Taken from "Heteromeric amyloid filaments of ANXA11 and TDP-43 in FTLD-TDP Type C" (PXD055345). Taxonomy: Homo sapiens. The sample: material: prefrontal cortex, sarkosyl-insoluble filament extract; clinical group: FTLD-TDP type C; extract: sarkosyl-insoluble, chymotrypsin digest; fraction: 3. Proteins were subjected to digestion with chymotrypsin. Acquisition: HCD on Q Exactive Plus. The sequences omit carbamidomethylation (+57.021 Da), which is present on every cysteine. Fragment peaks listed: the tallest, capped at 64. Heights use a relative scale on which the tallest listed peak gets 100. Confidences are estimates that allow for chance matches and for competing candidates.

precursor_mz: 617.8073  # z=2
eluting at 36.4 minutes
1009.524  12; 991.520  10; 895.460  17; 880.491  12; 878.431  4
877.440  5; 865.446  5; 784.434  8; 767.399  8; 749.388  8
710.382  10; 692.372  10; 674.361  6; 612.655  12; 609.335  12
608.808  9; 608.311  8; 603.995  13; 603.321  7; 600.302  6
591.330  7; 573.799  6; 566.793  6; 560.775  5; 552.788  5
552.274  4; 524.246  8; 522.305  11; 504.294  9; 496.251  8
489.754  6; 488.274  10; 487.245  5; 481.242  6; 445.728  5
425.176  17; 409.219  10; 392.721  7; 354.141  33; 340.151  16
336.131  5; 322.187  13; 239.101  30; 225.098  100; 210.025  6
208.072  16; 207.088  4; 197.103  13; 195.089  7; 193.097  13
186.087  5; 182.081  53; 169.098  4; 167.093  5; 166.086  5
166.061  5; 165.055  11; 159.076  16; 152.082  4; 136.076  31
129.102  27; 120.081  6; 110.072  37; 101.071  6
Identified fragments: [(101.071, "imm. Q"), (110.072, "imm. H"), (136.076, "imm. Y"), (182.081, "y(1)"), (239.101, "y(2)"), (322.187, "b(3)"), (340.151, "y(3)"), (409.219, "b(4)"), (489.754, "b(10)-H2O^2"), (504.294, "b(5)-H2O"), (522.305, "b(5)"), (591.330, "b(6)-H2O"), (608.808, "precursor-H2O^2"), (609.335, "b(6)"), (692.372, "b(7)-H2O"), (710.382, "b(7)"), (749.388, "b(8)-H2O"), (767.399, "b(8)"), (878.431, "b(9)-NH3"), (895.460, "b(9)")]
Match: LAHSLSTGQTGY (prob. 0.99)
Modifications: none
Chemical formula: C53H83N15O19
Calculated mass: 1233.5990 Da
Precursor mass error: +0.9 ppm
Cleavages seen: 9 of 11
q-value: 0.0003
Protein: Proto-oncogene tyrosine-protein kinase Src (SRC, P12931)
Species: Homo sapiens
Residues whose order the peaks leave open: L1-H3